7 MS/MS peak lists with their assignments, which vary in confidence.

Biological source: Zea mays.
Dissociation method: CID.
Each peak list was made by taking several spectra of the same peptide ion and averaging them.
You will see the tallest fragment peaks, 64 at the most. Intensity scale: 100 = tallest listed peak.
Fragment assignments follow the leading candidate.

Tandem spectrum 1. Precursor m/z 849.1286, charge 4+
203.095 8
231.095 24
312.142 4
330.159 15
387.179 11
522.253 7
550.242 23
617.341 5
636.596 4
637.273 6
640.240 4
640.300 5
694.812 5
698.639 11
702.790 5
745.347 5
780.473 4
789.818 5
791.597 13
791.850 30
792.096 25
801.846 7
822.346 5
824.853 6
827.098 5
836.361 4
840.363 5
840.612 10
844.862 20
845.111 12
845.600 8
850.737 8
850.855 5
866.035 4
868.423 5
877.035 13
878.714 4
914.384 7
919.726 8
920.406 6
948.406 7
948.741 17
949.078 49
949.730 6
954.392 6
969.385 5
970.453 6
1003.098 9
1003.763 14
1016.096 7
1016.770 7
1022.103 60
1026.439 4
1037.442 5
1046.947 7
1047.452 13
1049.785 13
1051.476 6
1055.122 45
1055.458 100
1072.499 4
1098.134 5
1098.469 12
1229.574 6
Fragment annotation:
203.095 a2
231.095 b2
312.142 b3-18
330.159 b3
387.179 b4
522.253 a5
550.242 b5
637.273 b6
694.812 y12(2+)
791.597 y28(4+)
791.850 y28(4+) isotope
792.096 y28(4+) 2nd isotope
801.846 y14(2+)
822.346 b8
844.862 precursor-17(4+)
845.111 precursor-17(4+) isotope
868.423 y7
877.035 y23(3+)
919.726 y24(3+)
948.741 y25(3+)
949.078 y25(3+) isotope
1003.098 y26(3+)
1022.103 y27(3+)
1046.947 y18(2+)
1047.452 y18(2+) isotope
1055.122 y28(3+)
1055.458 y28(3+) isotope
1098.134 y29(3+)
1098.469 y29(3+) isotope
ID: TEVGYSQGNIHDPTYEDVC[+57.0215]TGTTNHN[+0.9840]EVVR
Match confidence: toss-up, 60%
Competing matches: TEVGYSQGNIHDPTYEDVC[+57.0215]TGTTN[+0.9840]HNEVVR [long shot, 30%]

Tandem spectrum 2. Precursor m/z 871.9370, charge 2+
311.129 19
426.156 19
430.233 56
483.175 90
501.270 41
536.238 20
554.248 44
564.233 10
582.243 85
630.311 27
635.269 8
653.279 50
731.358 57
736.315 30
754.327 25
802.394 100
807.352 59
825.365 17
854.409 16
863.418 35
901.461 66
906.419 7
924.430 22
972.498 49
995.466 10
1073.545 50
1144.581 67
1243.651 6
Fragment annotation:
311.129 b3-17
426.156 b4-17
430.233 y4
483.175 b5-17
501.270 y5
582.243 b6-17
630.311 y6
653.279 b7-17
731.358 y7
754.327 b8-17
802.394 y8
825.365 b9-17
863.418 precursor-17(2+)
901.461 y9
924.430 b10-17
972.498 y10
995.466 b11-17
1073.545 y11
1144.581 y12
1243.651 y13
ID: QAQDGVATAVATEAPASR
Match confidence: near certain, 99%
Formula: C71H119N23O28
Calculated mass: 1741.8595 Da

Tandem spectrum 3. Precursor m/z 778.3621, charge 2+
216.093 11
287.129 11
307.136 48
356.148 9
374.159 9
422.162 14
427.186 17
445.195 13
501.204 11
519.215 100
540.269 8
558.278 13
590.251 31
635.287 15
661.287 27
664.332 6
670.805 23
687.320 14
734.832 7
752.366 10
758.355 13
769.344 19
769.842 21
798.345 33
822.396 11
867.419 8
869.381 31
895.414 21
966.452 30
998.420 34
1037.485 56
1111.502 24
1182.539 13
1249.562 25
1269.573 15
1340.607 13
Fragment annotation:
216.093 b2
287.129 b3
307.136 y2
356.148 b4-18
374.159 b4
422.162 y3
427.186 b5-18
445.195 b5
501.204 y4-18
519.215 y4
540.269 b6-18
558.278 b6
590.251 y5
635.287 y12(2+)
661.287 y6
670.805 y13(2+)
687.320 b7
734.832 y14(2+)
758.355 b8
769.344 precursor-18(2+)
769.842 precursor-17(2+)
798.345 y7
867.419 a9
869.381 y8
895.414 b9
966.452 b10
998.420 y9
1037.485 b11
1111.502 y10
1182.539 y11
1249.562 b13
1269.573 y12
1340.607 y13
ID: SQASALEAHAAPN[+0.9840]C[+57.0215]K
Match confidence: near certain, 99%
Formula: C63H102N20O24S
Calculated mass: 1554.7097 Da

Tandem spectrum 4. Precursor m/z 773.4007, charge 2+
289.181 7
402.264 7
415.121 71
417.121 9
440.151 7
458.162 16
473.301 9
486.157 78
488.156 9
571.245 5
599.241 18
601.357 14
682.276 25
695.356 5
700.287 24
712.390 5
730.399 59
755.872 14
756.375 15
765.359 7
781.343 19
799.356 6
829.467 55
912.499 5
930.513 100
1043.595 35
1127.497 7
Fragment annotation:
289.181 y3
402.264 y4
415.121 b4-17
473.301 y5
486.157 b5-17
599.241 b6-17
601.357 y6
700.287 b7-17
712.390 y7-18
730.399 y7
799.356 b8-17
829.467 y8
912.499 y9-18
930.513 y9
1043.595 y10
1127.497 b11-17
ID: QMN[+0.9840]GALTVEQALAAK
Match confidence: near certain, 99%
Formula: C65H112N18O23S
Calculated mass: 1544.7868 Da

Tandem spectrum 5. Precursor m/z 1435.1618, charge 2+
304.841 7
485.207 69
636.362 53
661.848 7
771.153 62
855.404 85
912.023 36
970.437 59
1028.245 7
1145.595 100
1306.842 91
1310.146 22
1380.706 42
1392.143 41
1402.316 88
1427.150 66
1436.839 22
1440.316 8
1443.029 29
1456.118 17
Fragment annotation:
485.207 b4
855.404 b7
970.437 b8
1380.706 y12
ID: SPNWIWADTDDTSTNNSDTLFEVIK
Match confidence: toss-up, 60%

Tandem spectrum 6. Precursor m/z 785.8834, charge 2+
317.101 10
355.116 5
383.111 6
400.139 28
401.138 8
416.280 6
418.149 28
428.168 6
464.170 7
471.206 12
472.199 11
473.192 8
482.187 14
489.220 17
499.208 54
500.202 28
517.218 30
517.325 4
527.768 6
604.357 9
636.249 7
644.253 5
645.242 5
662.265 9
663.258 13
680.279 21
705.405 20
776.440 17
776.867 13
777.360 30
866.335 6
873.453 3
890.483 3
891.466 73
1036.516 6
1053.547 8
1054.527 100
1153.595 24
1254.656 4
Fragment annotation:
317.101 b3
400.139 b4-18
401.138 b4-18 isotope
416.280 y4
418.149 b4
489.220 a5
499.208 b5-18
500.202 b5-18 isotope
517.218 b5
517.325 y5
527.768 y10(2+)
604.357 y6
662.265 b6-18
663.258 b6-17
680.279 b6
705.405 y7
776.440 y8
776.867 precursor-18(2+)
777.360 precursor-17(2+)
866.335 b8
873.453 y9-18
891.466 y9
1036.516 y10-18
1054.527 y10
1153.595 y11
ID: SN[+0.9840]NTVYN[+0.9840]ATSTGIVK
Match confidence: likely, 65%
Competing matches: SNN[+0.9840]TVYN[+0.9840]ATSTGIVK [long shot, 30%]

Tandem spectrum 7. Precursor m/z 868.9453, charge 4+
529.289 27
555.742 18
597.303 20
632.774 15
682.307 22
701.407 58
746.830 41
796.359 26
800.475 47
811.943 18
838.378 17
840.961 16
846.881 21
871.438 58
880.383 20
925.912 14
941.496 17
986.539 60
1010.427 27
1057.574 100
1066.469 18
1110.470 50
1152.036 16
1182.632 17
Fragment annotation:
529.289 y11(2+)
555.742 b10(2+)
632.774 b12(2+)
682.307 b13(2+)
701.407 y7
746.830 b14(2+)
796.359 b15(2+)
800.475 y8
811.943 y17(2+)
838.378 b16-17(2+)
846.881 b16(2+)
880.383 b8
925.912 b18(2+)
941.496 y20(2+)
986.539 y10
1057.574 y11
1110.470 b10
1152.036 b23(2+)
ID: TPGHPENFETPGVEVTTGPLGQGIAN[+0.9840]AVGLALAEK
Match confidence: very likely, 90%
Formula: C153H242N40O52
Calculated mass: 3471.7522 Da